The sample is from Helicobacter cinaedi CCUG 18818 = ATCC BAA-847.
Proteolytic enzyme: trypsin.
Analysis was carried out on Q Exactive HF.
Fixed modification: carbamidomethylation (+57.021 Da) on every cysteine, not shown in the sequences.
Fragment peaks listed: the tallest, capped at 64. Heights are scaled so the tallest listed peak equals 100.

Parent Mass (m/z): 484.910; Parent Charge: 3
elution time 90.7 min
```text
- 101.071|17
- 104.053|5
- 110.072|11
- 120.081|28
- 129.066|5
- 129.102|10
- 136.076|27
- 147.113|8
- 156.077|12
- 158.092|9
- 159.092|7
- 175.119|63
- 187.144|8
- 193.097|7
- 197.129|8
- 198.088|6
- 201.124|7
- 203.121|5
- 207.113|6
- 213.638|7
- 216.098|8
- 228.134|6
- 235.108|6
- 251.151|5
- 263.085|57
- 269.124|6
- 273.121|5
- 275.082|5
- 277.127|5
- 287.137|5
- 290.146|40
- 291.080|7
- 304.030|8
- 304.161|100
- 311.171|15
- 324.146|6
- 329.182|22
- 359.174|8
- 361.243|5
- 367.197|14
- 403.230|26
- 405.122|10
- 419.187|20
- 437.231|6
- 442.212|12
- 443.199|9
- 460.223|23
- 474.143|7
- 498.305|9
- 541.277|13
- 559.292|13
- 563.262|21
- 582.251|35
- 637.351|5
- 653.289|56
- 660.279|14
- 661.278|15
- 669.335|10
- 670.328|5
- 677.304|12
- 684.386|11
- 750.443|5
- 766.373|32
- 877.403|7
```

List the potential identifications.
QSIMVQLAYDER
Chance of being right: 99%

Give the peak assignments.
101.071 (a1); 104.053 (immonium M); 136.076 (immonium Y); 158.092 (y1-NH3); 175.119 (y1); 198.088 (b2-H2O); 201.124 (SI internal); 207.113 (AY-CO internal); 216.098 (b2); 228.134 (VQ internal); 235.108 (AY internal); 287.137 (y2-NH3); 304.161 (y2); 311.171 (b3-H2O); 329.182 (b3); 359.174 (MVQ internal); 419.187 (y3); 442.212 (b4-H2O); 443.199 (b4-NH3); 460.223 (b4); 541.277 (b5-H2O); 559.292 (b5); 582.251 (y4); 653.289 (y5); 669.335 (b6-H2O); 670.328 (b6-NH3); 766.373 (y6); 877.403 (y7-NH3)

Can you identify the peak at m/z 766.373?
m/z 766.373 = y6; the last 6 residues (LAYDER), charge 1+.

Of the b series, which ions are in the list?
b2, b3, b4 and b5.

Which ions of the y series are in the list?
y1, y2, y3, y4, y5 and y6.